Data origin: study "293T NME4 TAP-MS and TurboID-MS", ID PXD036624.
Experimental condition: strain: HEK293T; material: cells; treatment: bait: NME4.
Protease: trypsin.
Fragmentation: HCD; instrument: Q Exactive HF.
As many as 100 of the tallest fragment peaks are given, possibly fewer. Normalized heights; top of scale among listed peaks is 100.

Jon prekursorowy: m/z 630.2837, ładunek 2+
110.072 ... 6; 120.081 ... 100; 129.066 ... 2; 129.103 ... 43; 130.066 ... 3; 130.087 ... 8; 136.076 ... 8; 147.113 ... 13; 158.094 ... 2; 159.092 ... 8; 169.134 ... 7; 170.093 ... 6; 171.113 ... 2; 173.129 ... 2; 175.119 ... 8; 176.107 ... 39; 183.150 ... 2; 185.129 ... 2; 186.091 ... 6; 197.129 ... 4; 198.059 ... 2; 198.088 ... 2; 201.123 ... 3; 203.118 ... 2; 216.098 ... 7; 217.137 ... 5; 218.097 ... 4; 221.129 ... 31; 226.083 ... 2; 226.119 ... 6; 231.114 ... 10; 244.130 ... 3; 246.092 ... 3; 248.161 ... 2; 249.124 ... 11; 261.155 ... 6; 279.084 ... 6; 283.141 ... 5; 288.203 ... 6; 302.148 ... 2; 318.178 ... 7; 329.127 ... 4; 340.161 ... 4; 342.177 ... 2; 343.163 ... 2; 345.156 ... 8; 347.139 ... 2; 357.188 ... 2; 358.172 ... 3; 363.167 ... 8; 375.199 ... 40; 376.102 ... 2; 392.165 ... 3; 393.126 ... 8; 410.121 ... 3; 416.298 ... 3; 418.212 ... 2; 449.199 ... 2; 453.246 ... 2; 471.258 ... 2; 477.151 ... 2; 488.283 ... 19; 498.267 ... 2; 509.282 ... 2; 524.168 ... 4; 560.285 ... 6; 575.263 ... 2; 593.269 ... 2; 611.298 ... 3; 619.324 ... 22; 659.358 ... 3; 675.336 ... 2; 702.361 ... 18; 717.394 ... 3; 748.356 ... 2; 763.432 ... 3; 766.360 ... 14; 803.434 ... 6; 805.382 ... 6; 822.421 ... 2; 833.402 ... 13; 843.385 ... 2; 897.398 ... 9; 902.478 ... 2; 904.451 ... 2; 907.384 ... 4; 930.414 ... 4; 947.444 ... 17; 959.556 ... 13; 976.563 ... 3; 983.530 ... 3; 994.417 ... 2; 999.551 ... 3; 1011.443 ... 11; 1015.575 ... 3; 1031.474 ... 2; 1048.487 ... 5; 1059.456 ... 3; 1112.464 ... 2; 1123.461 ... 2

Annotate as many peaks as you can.
mz,ion
120.081,F immonium
129.103,y1-H2O
130.087,y1-NH3
147.113,y1
171.113,IG internal
198.088,TN-H2O internal
216.098,TN internal
218.097,NM-CO internal
221.129,a2
231.114,b2-H2O
244.130,y2-NH3
246.092,NM internal
249.124,b2
261.155,y2
279.084,MM(ox) internal
318.178,y3
329.127,TNM-H2O internal
342.177,IGGN internal
345.156,b3-H2O
347.139,TNM internal
357.188,y4-H2O
358.172,y4-NH3
363.167,b3
375.199,y4
392.165,M(ox)MI internal
393.126,NMM(ox) internal
410.121,MM(ox)M internal
449.199,y8 2+
471.258,y5-NH3
488.283,y5
524.168,NMM(ox)M internal
619.324,y6
702.361,y7-CH4SO
766.360,y7
833.402,y8-CH4SO
897.398,y8
947.444,y9-CH4SO
994.417,y9-NH3
1011.443,y9
1048.487,y10-CH4SO

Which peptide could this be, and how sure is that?
FTNMM(ox)MIGGNK, probability 98%

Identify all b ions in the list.
b2 and b3.

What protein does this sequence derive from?
Small ribosomal subunit protein uS7m (MRPS7, Q9Y2R9), residues 94 to 104.

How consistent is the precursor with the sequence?
m/z calculated: 630.2827. Resulting error: +1.6 ppm.

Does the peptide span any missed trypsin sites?
Zero.